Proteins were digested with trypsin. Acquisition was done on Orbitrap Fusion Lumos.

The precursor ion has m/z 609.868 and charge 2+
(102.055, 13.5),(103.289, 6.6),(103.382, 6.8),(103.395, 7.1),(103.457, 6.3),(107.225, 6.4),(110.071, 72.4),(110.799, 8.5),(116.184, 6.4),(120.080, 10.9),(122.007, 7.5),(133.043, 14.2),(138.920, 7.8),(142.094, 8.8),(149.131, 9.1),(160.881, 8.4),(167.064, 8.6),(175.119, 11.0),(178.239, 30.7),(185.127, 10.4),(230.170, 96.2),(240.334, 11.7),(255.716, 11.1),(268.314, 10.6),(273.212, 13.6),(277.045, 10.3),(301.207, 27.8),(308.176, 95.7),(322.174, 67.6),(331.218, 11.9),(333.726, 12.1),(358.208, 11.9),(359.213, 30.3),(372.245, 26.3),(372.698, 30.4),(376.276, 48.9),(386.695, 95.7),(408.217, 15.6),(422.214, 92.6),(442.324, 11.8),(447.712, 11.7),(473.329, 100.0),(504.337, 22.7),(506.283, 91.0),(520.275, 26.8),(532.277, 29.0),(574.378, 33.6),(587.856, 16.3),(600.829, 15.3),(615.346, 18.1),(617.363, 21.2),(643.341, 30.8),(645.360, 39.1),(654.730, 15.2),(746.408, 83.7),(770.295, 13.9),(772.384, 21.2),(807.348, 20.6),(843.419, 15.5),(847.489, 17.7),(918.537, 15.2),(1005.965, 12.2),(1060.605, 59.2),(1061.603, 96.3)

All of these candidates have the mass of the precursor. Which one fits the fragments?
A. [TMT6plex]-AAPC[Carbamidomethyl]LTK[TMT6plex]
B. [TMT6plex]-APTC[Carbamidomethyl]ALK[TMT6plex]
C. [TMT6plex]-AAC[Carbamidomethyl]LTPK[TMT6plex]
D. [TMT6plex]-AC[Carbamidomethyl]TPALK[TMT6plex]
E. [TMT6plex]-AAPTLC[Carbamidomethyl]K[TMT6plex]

Answer: C
Per candidate, the matched b and y ions number 5 for A, 3 for B, 10 for C, 3 for D and 5 for E.

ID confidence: 0.99
Fragment matches: 133.043 = imm. C(cam), 230.170 = tag ion, 273.212 = a1, 301.207 = b1, 372.245 = b2, 376.276 = y1, 473.329 = y2, 532.277 = b3, 574.378 = y3, 617.363 = a4, 645.360 = b4, 746.408 = b5, 847.489 = y5, 918.537 = y6